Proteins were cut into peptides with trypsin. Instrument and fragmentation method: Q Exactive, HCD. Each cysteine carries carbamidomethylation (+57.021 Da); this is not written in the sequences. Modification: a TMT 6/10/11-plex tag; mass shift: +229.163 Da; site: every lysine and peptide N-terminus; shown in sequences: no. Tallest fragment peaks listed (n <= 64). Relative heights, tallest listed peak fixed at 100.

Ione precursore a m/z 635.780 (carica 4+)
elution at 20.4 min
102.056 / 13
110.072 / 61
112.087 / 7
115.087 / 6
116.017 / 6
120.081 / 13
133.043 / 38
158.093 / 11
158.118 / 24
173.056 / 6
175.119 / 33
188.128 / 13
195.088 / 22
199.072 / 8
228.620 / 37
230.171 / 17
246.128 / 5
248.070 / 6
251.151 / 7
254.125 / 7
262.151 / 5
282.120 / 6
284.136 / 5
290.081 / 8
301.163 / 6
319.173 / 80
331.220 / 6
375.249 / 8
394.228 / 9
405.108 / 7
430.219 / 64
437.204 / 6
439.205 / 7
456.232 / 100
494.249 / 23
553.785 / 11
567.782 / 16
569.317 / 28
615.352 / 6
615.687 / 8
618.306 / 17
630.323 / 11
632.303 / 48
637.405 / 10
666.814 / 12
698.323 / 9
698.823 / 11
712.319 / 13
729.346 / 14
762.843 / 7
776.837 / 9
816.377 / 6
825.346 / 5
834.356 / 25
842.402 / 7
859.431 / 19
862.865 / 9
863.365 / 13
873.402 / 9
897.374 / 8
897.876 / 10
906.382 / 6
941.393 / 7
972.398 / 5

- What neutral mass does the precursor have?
  It comes to 2539.091 Da, via (m/z − 1.00728) × 4.

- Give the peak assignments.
  175.119 y1 +R
262.151 y2 +S
319.173 y3 +G
456.232 y4 +H
228.620 y4++
569.317 y5 +I
729.346 y6 +C
816.377 y7 +S
873.402 y8 +G
437.204 y8++
331.220 b1 +T
859.431 b5
430.219 b5++
494.249 b6++ +Q
567.782 b7++ +F
632.303 b8++ +E
712.319 b9++ +C
776.837 b10++ +E
834.356 b11++ +D
862.865 b12++ +G
906.382 b13++ +S
158.093 y1-NH3
301.163 y3-H2O
439.205 y4-NH3
630.323 b3-NH3
842.402 b5-NH3
825.346 b11-H2O++
897.374 b13-H2O++
897.876 b13-NH3++
173.056 internal DG
195.088 internal HG
248.070 internal SC
251.151 internal IH
282.120 internal HGS
290.081 internal EC
405.108 internal CED
102.056 immonium E
110.072 immonium H
112.087 immonium R-NH3
120.081 immonium F
133.043 immonium C(cam)
230.171 intact tag
863.365 b12++ M+1

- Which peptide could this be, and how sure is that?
  TCRPDQFECEDGSCIHGSR
Est. probability: 99%

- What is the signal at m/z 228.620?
  The peak at m/z 228.620 is assigned to y4++, which represents the last 4 residues (HGSR), charge 2+.

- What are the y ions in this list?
  y1, y2, y3, y4, y5, y6, y7 and y8.